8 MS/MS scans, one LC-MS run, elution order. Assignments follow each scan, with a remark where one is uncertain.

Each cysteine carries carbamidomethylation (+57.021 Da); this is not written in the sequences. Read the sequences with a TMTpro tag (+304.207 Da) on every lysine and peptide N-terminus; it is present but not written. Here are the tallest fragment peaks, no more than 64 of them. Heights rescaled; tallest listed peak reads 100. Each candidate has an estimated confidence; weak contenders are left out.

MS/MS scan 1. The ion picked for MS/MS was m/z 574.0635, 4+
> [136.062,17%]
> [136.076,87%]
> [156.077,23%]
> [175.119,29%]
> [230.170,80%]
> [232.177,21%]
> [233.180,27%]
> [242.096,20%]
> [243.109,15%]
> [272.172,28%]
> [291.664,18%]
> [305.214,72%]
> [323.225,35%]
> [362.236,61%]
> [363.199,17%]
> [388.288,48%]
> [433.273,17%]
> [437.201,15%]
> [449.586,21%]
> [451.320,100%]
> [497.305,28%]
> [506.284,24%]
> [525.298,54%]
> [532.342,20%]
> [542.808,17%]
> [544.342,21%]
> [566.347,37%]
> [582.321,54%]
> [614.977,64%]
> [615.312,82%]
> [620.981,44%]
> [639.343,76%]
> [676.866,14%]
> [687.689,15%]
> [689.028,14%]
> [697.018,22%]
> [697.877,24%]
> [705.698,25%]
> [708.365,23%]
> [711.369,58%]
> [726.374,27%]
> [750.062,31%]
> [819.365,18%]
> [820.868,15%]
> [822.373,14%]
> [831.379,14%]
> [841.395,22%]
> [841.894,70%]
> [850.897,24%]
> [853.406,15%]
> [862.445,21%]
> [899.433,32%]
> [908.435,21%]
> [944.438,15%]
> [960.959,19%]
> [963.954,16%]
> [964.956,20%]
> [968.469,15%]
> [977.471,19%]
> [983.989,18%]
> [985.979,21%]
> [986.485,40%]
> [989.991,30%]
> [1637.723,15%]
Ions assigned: no assignments
Rank 1: none found
Measured neutral mass: 2292.225 Da

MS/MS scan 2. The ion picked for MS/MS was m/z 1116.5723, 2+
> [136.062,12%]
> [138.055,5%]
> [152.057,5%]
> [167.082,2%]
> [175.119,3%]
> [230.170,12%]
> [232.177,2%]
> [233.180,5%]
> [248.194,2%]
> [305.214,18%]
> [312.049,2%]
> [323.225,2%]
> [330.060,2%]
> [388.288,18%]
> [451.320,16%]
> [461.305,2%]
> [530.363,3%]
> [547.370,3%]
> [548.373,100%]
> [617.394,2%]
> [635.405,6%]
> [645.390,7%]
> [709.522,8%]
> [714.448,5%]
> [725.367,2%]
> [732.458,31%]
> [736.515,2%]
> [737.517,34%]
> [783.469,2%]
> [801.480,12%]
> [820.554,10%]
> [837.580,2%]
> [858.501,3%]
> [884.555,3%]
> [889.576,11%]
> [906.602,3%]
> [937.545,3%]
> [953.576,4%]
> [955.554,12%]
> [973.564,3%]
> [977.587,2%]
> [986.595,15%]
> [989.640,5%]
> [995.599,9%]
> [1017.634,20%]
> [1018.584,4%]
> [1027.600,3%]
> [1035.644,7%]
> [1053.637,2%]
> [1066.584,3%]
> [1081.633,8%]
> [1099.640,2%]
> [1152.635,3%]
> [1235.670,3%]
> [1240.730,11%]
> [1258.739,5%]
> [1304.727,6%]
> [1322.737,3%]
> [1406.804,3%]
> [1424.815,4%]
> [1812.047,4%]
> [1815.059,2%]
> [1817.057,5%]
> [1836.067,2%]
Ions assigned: [(451.32, "y1"), (548.37, "y2"), (635.41, "y3"), (732.46, "y4"), (737.52, "b1"), (884.56, "b2"), (530.36, "y2-H2O"), (617.39, "y3-H2O"), (714.45, "y4-H2O"), (801.48, "y5-H3PO4"), (858.50, "y6-H3PO4"), (955.55, "y7-H3PO4"), (820.55, "b2-CH4SO"), (953.58, "b3-H3PO4"), (1081.63, "b4-H3PO4"), (709.52, "a1"), (305.21, "tag ion")]
Rank 1: KM(+15.99)S(+79.97)QPGS(+79.97)PSPK [95%]
Calculated monoisotopic mass: 2231.1244 Da
From protein: Chromodomain-helicase-DNA-binding protein 4 (Chd4, Q6PDQ2)
Organism: Mus musculus
Measured neutral mass: 2231.130 Da

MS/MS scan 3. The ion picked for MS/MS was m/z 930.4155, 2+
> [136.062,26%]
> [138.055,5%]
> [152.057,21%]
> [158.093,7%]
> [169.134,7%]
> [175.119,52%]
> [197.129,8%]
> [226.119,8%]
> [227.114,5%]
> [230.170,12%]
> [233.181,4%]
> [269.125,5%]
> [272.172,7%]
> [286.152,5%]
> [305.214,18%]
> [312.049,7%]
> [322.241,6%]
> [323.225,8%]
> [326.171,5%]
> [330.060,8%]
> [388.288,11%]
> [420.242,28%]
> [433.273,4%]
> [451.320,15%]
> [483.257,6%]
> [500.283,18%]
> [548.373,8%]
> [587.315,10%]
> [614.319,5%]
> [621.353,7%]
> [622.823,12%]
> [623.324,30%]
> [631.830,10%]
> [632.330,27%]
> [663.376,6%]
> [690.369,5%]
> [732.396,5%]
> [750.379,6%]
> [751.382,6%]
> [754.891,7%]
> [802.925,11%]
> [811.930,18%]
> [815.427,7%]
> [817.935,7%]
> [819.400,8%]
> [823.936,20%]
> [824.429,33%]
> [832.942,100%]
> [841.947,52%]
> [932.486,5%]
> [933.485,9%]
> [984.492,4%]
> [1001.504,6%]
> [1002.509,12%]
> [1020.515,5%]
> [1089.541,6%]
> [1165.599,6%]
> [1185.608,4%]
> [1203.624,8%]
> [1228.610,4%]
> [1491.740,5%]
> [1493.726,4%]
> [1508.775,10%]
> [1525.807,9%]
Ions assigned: [(175.12, "y1"), (500.28, "y4"), (587.32, "y5"), (750.38, "y6"), (420.24, "b1"), (663.38, "b3"), (158.09, "y1-NH3"), (286.15, "y2-H2O"), (483.26, "y4-NH3"), (819.40, "y7-H3PO4"), (932.49, "y8-H3PO4"), (732.40, "b4-H3PO4"), (305.21, "tag ion")]
Rank 1: DSRS(+79.97)LS(+79.97)YSPVER [85%] / DS(+79.97)RSLS(+79.97)YSPVER [10%]
Calculated monoisotopic mass: 1858.8188 Da
From protein: Serine/arginine repetitive matrix protein 2 (Srrm2, Q8BTI8)
Organism: Mus musculus
Measured neutral mass: 1858.816 Da

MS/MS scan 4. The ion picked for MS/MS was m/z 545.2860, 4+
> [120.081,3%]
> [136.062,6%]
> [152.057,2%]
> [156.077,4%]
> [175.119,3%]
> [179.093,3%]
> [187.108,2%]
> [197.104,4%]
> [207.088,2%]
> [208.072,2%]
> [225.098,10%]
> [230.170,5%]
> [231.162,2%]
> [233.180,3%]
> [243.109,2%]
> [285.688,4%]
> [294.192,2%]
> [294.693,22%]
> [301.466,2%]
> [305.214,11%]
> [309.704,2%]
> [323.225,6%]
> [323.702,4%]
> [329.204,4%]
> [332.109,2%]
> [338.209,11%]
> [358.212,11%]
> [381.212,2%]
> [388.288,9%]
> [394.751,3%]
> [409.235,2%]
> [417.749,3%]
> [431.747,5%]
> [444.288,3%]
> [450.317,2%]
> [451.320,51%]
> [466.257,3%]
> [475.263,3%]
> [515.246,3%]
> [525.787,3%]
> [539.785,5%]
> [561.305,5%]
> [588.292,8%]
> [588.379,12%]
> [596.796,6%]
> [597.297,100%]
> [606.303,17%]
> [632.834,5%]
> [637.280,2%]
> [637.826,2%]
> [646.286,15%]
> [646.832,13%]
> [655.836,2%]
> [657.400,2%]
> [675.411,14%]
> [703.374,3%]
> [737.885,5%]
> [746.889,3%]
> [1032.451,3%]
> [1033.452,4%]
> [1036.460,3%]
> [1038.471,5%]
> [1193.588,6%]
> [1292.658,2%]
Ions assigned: [(451.32, "y1"), (588.38, "y2"), (294.69, "y2²⁺"), (675.41, "y3"), (338.21, "y3²⁺"), (394.75, "y4²⁺"), (444.29, "y5²⁺"), (231.16, "b1²⁺"), (323.70, "b3²⁺"), (646.29, "b8²⁺"), (657.40, "y3-H2O"), (329.20, "y3-H2O²⁺"), (358.21, "b4-H3PO4²⁺"), (431.75, "b5-H3PO4²⁺"), (475.26, "b6-H3PO4²⁺"), (515.25, "b6-H2O²⁺"), (539.79, "b7-H3PO4²⁺"), (1193.59, "b8-H3PO4"), (597.30, "b8-H3PO4²⁺"), (637.28, "b8-H2O²⁺"), (1292.66, "b9-H3PO4"), (646.83, "b9-H3PO4²⁺"), (703.37, "b10-H3PO4²⁺"), (746.89, "b11-H3PO4²⁺"), (197.10, "int SH-CO"), (207.09, "int SH-H2O"), (225.10, "int SH"), (332.11, "int SED"), (120.08, "immonium F"), (305.21, "tag ion")]
Rank 1: RQGS(+79.97)FSEDVISHK [99%]
Calculated monoisotopic mass: 2177.1127 Da
From protein: Microtubule-actin cross-linking factor 1, isoforms 1/2/3/4 (Macf1, Q9QXZ0)
Organism: Mus musculus
Measured neutral mass: 2177.115 Da

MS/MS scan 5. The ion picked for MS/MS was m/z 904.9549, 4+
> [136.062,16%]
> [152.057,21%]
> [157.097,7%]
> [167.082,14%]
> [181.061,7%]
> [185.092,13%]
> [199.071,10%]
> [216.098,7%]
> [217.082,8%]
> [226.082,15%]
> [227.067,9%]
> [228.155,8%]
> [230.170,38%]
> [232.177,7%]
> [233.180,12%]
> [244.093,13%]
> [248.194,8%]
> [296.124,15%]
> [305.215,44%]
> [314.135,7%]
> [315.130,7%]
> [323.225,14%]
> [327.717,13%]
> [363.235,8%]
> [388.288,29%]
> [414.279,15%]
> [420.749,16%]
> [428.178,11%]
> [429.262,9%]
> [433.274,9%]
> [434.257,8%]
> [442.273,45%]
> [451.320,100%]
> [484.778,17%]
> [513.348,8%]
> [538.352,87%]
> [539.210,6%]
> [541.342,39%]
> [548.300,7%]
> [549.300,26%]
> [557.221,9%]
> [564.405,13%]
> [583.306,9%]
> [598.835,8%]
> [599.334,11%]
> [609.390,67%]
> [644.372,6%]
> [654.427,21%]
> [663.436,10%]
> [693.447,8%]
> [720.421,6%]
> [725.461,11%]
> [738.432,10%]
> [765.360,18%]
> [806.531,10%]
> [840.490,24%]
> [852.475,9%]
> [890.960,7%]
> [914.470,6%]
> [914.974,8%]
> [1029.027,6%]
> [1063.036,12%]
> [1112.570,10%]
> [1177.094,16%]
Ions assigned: no assignments
Rank 1: unknown
Measured neutral mass: 3615.790 Da

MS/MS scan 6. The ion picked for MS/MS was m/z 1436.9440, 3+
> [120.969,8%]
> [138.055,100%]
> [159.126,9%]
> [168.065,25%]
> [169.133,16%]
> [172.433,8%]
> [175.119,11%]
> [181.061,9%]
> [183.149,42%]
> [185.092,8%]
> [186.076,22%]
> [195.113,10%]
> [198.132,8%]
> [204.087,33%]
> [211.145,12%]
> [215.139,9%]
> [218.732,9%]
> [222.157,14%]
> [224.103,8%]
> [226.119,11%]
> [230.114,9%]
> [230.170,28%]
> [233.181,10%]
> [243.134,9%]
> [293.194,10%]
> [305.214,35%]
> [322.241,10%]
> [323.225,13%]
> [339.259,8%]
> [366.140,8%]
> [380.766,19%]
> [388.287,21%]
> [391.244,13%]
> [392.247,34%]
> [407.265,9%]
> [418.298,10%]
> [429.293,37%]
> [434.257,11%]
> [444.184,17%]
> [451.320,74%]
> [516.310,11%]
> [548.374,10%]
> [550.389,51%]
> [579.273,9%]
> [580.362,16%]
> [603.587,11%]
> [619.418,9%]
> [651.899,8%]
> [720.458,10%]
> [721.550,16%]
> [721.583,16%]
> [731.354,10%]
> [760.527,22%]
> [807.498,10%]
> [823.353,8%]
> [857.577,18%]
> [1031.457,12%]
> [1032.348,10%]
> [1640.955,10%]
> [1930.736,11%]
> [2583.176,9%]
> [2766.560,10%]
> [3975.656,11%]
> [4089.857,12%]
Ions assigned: no assignments
Rank 1: no peptide assigned
Measured neutral mass: 4307.810 Da

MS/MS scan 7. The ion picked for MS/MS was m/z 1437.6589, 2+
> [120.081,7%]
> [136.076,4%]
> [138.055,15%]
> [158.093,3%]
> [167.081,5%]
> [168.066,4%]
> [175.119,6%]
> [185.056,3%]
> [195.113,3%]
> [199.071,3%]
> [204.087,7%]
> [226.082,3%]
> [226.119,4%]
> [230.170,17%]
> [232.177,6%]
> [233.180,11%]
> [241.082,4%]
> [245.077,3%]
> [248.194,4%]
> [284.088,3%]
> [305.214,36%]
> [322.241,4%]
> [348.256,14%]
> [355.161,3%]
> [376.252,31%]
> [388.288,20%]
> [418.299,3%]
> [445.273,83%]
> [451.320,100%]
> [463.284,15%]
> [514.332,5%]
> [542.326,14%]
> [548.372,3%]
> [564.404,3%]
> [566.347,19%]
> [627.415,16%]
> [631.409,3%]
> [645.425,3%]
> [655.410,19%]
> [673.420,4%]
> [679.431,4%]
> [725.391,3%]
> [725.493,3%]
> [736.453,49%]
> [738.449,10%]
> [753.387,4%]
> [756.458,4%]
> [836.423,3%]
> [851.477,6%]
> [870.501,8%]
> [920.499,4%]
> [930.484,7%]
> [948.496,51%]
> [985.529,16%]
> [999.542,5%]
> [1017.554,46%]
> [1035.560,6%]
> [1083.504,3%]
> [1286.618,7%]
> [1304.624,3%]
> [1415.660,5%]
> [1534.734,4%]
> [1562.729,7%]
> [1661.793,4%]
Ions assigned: [(451.32, "y1"), (566.35, "y2"), (679.43, "y3"), (736.45, "y4"), (851.48, "y5"), (376.25, "b1"), (753.39, "b4"), (1083.50, "b7"), (920.50, "y6-H3PO4"), (1017.55, "y7-H3PO4"), (445.27, "b2-H3PO4"), (542.33, "b3-H3PO4"), (655.41, "b4-H3PO4"), (756.46, "b5-H3PO4"), (836.42, "b5-H2O"), (870.50, "b6-H3PO4"), (985.53, "b7-H3PO4"), (1286.62, "b10-H3PO4"), (1415.66, "b11-H3PO4"), (1562.73, "b12-H3PO4"), (1661.79, "b13-H3PO4"), (348.26, "a1"), (725.39, "a4"), (245.08, "int ED"), (120.08, "immonium F"), (305.21, "tag ion")]
Rank 1: AS(+79.97)PITNDGEDEFVPS(+79.97)DGLDK [99%]
Calculated monoisotopic mass: 2873.2906 Da
From protein: DNA topoisomerase 2-beta (Top2b, Q64511)
Organism: Mus musculus
Measured neutral mass: 2873.303 Da

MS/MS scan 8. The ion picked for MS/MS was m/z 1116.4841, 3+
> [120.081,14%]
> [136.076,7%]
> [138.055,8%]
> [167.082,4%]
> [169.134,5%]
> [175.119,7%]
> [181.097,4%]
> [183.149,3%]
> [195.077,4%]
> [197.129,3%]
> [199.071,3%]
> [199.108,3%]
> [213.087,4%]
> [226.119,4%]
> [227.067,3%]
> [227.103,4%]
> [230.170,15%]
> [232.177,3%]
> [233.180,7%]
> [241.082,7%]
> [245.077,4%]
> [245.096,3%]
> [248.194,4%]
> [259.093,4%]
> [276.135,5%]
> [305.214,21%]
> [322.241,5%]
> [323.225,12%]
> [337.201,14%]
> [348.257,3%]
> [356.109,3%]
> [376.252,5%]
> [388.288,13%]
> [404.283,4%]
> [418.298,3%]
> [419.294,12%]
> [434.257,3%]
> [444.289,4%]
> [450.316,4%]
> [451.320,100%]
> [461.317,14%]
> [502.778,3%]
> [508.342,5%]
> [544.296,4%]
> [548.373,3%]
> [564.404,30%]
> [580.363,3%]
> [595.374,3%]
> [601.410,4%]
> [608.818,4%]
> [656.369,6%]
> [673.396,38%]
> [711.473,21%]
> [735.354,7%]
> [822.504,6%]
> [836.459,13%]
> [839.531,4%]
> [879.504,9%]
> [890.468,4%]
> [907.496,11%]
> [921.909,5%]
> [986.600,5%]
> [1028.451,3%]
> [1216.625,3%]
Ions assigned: no assignments
Rank 1: not identified
Measured neutral mass: 3346.430 Da

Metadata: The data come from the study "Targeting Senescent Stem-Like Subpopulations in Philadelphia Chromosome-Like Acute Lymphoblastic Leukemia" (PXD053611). Species of origin: Mus musculus. Conditions of this sample: run type: fraction series; material: leukemia cells from xenograft; health: CRLF2-rearranged Ph-like B-cell acute lymphoblastic leukemia; treatment: ruxolitinib in vivo; extract: TiO2 phosphopeptide enrichment; mixed channels: ruxolitinib 0, 3, 7, 28, 56 days in two xenograft models; fraction: 7. Digestion protease: trypsin. Precursors were fragmented using HCD; instrument: Q Exactive HF.